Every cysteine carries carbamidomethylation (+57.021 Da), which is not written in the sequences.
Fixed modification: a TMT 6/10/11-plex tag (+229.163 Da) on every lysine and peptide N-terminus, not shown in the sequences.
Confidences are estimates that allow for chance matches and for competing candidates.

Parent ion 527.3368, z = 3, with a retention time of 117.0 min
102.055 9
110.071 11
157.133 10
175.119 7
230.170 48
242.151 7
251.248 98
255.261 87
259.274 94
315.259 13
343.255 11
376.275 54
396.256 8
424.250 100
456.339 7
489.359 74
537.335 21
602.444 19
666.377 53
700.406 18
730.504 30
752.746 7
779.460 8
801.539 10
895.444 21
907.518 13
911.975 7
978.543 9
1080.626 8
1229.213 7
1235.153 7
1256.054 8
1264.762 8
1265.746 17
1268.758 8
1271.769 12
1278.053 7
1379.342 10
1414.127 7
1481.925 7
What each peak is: 424.25 b2 | 489.36 y2 | 376.28 y1 | 666.38 b4 | 230.17 cleaved tag | 730.50 y5 | 537.34 b3 | 602.44 y3 | 907.52 b7 | 110.07 imm. H | 801.54 y6 | 102.06 imm. E | 396.26 a2 | 779.46 b5 | 242.15 LAG internal
Peptide: GHLELAGAIIK
Match probability: 99%
Other contenders: none
Precursor error: +1.4 ppm
Protein match: Poly [ADP-ribose] polymerase (MGAL_10B032600, A0A8B6CYA7)
Taxon: Mytilus galloprovincialis
Observed mass: 1578.989 Da
Stretches of unproven order: G1-H2

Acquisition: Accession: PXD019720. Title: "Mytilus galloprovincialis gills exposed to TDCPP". The material is from Mytilus galloprovincialis. Sample conditions: run type: fraction series; material: gills; mixed conditions: control, solvent control (acetone) and TDCPP 10 µg/L at 7 and 28 days; extract: high pH reversed-phase peptide fraction; fraction: fraction 6. Digestion: trypsin. Data were collected on LTQ Orbitrap Elite.